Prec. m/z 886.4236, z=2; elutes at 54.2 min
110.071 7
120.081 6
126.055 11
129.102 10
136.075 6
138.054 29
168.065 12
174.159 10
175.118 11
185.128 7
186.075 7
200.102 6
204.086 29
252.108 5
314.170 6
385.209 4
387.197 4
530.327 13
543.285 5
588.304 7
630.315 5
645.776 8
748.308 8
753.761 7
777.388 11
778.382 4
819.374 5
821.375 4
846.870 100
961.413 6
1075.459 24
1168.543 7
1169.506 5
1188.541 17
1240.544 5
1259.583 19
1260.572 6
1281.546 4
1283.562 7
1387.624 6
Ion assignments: 175.118 y1 +R, 748.308 y6, 961.413 y8 +NV, 1075.459 y9 +N, 1188.541 y10 +L, 1259.583 y11 +A, 1387.624 y12 +Q, 185.128 b2 +IA, 314.170 b3 +E, 385.209 b4 +A, 821.375 y15-NH3^2+
First choice: IAEAQALNNVDEEAER [near certain]
PTMs: none
Formula: C72H118N22O30
Monoisotopic mass: 1770.8384 Da
Precursor mass error: -3.3 ppm
Bonds covered: 9 of 15
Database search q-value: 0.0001
Protein: Pyruvate dehydrogenase complex repressor (VC_2415, Q9KPF3)
Location: 134-149
Neutral mass: 1770.833 Da
Order not fixed by the main ion series: I1-A2, N9-V10, D11-E15

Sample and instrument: Organism(s): Vibrio cholerae O1 biovar El Tor str. N16961. Anti-FLAG co-immunoprecipitation from mid-log LB cultures; SP3 cleanup, reduction, alkylation, trypsin digestion; nanoLC on Acclaim PepMap C18 (50 cm) coupled to Q Exactive Plus; Proteome Discoverer SequestHT search. The sample: material: cell lysate immunoprecipitate; genotype: wild type with empty vector control; treatment: anti-FLAG pull-down; medium: LB; time: mid-log phase. Proteolysis was carried out with trypsin. Instrument and fragmentation method: Q Exactive Plus, HCD.